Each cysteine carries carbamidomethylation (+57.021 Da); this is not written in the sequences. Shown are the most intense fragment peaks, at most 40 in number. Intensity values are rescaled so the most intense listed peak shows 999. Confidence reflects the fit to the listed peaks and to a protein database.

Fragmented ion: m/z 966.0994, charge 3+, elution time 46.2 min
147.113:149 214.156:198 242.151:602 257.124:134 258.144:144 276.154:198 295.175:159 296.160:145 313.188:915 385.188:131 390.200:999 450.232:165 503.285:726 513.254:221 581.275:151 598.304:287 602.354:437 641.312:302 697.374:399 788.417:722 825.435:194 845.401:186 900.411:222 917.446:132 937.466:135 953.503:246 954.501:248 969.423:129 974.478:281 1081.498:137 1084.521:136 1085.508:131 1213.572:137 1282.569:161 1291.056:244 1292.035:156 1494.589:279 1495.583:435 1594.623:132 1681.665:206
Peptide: LAPGMVQQM(ox)QSVCSDCNGEGEVINEK
Estimated confidence: 85%
Could also be: something else (15%)
Calculated mass: 2895.2507 Da; Error: +8.9 ppm; Share of listed intensity explained: 46%; Bond coverage: 9 of 25; Protein match: DnaJ homolog subfamily A member 2 (DNAJA2, O60884); Taxon: Homo sapiens; Neutral mass: 2895.276 Da; Residues the ladder does not order: L1-Q7, M9-N17, G18-E19, G20-E21
Explained peaks: y1 147.113, int(QQ) 257.124, y2-H2O 258.144, y2 276.154, y3 390.200, y8-H2O++ 450.232, y4 503.285, int(PGMVQ) 513.254, y5 602.354, int(PGMVQQ) 641.312, b7 697.374, y7 788.417, b8 825.435, y9 974.478

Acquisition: Sample organism: Homo sapiens. Precursors were fragmented using HCD.